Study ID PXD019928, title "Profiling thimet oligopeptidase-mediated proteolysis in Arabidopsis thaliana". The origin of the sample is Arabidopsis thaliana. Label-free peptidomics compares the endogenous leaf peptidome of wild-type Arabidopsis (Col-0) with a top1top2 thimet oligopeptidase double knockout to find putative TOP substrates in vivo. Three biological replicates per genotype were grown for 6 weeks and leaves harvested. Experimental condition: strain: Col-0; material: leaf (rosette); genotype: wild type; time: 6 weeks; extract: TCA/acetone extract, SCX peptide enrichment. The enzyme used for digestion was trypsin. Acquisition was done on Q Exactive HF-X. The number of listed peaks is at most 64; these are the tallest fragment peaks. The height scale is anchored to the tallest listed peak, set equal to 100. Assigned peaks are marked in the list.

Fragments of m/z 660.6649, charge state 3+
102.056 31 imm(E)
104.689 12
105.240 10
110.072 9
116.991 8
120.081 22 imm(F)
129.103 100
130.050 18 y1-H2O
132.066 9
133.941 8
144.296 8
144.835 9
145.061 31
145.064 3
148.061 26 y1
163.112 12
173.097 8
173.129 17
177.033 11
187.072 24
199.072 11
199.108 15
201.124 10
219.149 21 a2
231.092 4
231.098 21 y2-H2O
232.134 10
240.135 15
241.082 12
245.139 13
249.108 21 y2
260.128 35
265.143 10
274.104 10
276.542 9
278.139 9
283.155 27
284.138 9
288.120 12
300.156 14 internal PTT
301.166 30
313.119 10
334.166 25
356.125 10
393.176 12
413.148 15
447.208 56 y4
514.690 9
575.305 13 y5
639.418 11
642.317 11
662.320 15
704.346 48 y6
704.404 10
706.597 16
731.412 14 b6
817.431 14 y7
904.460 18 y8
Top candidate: VFKLQDSEESIEKPTTE
Match confidence: confident
Other possibilities: none
Calculated mass: 1978.9735 Da
Error: -0.3 ppm
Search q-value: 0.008
Observed mass: 1978.973 Da
Residues the ladder does not order: V1-D6, S7-E9, P14-T15